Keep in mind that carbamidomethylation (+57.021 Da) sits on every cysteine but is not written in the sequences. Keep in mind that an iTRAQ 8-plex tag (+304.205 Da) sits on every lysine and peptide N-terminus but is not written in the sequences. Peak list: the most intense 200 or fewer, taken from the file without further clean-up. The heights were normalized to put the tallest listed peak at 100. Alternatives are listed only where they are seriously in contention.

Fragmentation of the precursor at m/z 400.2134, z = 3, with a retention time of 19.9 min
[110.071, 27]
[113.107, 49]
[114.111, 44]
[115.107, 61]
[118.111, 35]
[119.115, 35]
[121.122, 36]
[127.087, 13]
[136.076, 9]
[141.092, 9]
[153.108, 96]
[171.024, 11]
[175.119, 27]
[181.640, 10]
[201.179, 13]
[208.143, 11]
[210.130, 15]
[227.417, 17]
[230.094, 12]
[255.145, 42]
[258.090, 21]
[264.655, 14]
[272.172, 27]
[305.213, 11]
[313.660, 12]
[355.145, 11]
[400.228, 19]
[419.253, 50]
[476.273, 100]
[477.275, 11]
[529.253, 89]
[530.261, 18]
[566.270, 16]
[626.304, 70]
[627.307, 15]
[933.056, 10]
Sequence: NGPPPCPR, 99%
PTMs: only the fixed ones
Chemical formula: C44[13C]7H83N16[15N]O14S
Calculated monoisotopic mass: 1197.6231 Da
Error: -4.0 ppm
Share of listed intensity explained: 73%
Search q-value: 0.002
Protein match: Host cell factor C1 (HCFC1, A0A452DLE3)
Protein positions: 118-125
Organism: Capra hircus
Observed mass: 1197.618 Da
Labelled peaks: 113.107 is tag reporter | 114.111 is tag reporter | 115.107 is tag reporter | 118.111 is tag reporter | 119.115 is tag reporter | 121.122 is tag reporter | 175.119 is y_1 | 230.094 is int. PC-CO | 255.145 is y_2-NH3 | 258.090 is int. PC | 272.172 is y_2 | 305.213 is tag ion | 313.660 is y_5^2 | 355.145 is int. PPC | 419.253 is b_1 | 476.273 is b_2 | 477.275 is b_2 isotope | 529.253 is y_4 | 530.261 is y_4 isotope | 626.304 is y_5 | 627.307 is y_5 isotope

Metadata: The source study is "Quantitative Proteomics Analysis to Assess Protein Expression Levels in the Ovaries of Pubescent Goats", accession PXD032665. The sample was taken from Capra hircus. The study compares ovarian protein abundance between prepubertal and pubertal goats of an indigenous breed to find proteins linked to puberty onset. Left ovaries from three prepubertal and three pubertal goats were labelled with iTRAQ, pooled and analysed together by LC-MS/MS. Recorded for this sample: strain: Anhui white goat; material: ovary; itraq mix: prepubertal and pubertal ovaries. Peptides were generated by digestion with trypsin. Mass spectrometer used: Q Exactive HF.